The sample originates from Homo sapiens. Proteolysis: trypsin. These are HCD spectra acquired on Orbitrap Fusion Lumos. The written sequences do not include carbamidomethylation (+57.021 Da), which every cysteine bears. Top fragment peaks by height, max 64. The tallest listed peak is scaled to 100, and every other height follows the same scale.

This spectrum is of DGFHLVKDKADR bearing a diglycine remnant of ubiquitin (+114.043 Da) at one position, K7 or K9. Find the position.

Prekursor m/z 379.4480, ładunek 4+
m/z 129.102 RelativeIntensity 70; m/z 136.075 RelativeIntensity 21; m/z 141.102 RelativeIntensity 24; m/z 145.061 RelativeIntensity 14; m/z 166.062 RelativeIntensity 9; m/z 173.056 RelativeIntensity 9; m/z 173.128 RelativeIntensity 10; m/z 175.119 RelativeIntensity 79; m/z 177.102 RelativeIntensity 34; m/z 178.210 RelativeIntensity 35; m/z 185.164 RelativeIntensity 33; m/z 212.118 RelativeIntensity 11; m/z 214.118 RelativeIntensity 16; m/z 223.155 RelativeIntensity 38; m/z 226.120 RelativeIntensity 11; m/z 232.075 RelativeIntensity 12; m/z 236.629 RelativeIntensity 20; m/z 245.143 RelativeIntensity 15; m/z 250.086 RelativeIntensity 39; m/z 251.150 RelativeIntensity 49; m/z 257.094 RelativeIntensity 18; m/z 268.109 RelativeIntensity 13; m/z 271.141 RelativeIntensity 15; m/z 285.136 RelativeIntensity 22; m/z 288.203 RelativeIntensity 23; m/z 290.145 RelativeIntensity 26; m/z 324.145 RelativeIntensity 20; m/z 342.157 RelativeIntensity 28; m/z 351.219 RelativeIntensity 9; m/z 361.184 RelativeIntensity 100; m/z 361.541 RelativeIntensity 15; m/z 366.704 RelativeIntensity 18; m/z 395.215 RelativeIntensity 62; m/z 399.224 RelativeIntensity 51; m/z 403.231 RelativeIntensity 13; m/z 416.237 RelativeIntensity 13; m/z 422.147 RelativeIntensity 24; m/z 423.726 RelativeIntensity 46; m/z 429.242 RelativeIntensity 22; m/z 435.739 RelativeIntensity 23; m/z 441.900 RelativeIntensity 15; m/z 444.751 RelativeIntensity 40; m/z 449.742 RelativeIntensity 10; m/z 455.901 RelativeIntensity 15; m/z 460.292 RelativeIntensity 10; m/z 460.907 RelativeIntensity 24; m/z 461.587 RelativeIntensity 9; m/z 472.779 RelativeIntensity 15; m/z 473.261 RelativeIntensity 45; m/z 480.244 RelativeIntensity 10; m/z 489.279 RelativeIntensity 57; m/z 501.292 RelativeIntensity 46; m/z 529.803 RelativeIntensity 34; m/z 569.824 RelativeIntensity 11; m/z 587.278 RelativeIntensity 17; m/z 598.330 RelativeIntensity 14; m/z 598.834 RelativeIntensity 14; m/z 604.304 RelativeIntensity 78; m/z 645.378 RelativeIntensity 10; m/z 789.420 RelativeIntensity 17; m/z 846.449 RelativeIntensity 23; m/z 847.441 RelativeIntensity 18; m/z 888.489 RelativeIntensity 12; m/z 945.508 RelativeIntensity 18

Site: K7. Peptide: DGFHLVK[+114.0429]DKADR. What is seen for y4(2+) at 245.143 and y4 at 489.279 fits K7 and does not fit K9.

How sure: 99%
Ion assignments:
- 175.119: y1
- 290.145: y2
- 361.184: y3
- 489.279: y4
- 245.143: y4(2+)
- 604.304: y5
- 846.449: y6
- 423.726: y6(2+)
- 945.508: y7
- 473.261: y7(2+)
- 529.803: y8(2+)
- 598.330: y9(2+)
- 399.224: y9(3+)
- 173.056: b2
- 236.629: y4-17(2+)
- 587.278: y5-17
- 145.061: a2
- 342.157: internal GFH
- 598.834: y9(2+) M+1